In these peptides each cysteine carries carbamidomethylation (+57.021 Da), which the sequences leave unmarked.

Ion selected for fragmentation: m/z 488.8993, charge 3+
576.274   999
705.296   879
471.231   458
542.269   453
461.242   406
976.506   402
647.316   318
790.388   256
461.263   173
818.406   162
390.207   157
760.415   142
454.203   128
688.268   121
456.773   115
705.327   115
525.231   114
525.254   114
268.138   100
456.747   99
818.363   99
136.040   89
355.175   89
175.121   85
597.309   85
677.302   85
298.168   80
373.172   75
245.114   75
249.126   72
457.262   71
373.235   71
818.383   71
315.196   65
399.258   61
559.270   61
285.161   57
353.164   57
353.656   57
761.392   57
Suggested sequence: QRADAM[+31.9898]LADAQSR
Confidence in the match: good, 90%
Modifications: dioxidation on M6; Error: -1.8 ppm; Backbone bonds with an ion: 9 of 12; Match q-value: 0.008; Stretches of unproven order: Q1-R2, A3-D4, Q11-S12
Annotation:
576.274   999 y5
705.296   879 b6
471.231   458 b4
542.269   453 b5
461.242   406 y4
976.506   402 ?
647.316   318 y6
790.388   256 a7
461.263   173 ?
818.406   162 ?
390.207   157 y3
760.415   142 ?
454.203   128 b4-NH3
688.268   121 b6-NH3
456.773   115 ?
705.327   115 ?
525.231   114 ?
525.254   114 ?
268.138   100 b2-NH3
456.747   99 ?
818.363   99 ?
136.040   89 ?
355.175   89 ?
175.121   85 y1
597.309   85 ?
677.302   85 a6
298.168   80 ?
373.172   75 ?
245.114   75 ?
249.126   72 ?
457.262   71 ?
373.235   71 ?
818.383   71 b7
315.196   65 ?
399.258   61 ?
559.270   61 ?
285.161   57 b2
353.164   57 ?
353.656   57 ?
761.392   57 ?

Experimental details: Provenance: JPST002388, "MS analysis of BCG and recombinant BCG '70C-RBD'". Sample details: organism: Mycobacterium bovis BCG; medium: Sauton medium; extract: SDS-PAGE gel band, in-gel trypsin digest. The enzyme used for digestion was trypsin. Acquired on TripleTOF 5600.